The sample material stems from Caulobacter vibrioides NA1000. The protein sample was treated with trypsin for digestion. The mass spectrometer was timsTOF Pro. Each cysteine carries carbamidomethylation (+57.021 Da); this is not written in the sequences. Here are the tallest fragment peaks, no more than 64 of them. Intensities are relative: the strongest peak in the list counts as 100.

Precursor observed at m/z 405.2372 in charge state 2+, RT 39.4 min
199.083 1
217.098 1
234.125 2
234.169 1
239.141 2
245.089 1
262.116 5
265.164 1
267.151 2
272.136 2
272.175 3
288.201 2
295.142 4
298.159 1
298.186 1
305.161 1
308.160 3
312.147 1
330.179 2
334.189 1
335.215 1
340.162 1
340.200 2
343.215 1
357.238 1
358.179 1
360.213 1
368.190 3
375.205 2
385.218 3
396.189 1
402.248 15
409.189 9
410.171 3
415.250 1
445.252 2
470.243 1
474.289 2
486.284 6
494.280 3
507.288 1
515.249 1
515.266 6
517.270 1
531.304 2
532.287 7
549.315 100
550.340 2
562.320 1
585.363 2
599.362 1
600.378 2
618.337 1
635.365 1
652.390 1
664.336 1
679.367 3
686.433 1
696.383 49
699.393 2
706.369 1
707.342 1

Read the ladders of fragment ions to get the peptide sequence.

Precursor (2+) at m/z 405.2372: neutral mass 808.460 Da.

y-ion ladder, read starting at the C-terminus, from H2O plus a proton (19.018):
y? 402.248: +383.230 = a gap (residues unknown)
y? 549.315: +147.067 = F
y? 696.383: +147.068 = F
The gap from the last y ion to the whole peptide (MH+) is 113.08, which corresponds to L/I

The b-ion series, read from the N-terminus, with a start of 1.007 (one proton):
b? 507.288: +506.281 = a gap (residues unknown)
b? 635.365: +128.077 = perhaps K, or Q, or A + G (order unknown)
The gap from the last b ion to the whole peptide (MH+, less water) is 156.09, which corresponds to R

From b 507.288, y 402.248 and the neutral mass: 99.06 = V

Sequence with mass gaps: LFFV<128.077>R. Leu and Ile weigh the same, so both are written L.

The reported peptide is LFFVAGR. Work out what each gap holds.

AG accounts for the 128.077 gap (calc. 128.059).
The whole peptide comes to 808.460 Da, against 808.460 measured.

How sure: almost certain
Fragment ions: 549.315 y5, 696.383 y6, 402.248 y4, 532.287 y5-NH3, 295.142 internal FF, 679.367 y6-NH3, 385.218 y4-NH3, 267.151 internal FF-CO, 375.205 internal FVAG, 507.288 b4, 635.365 b6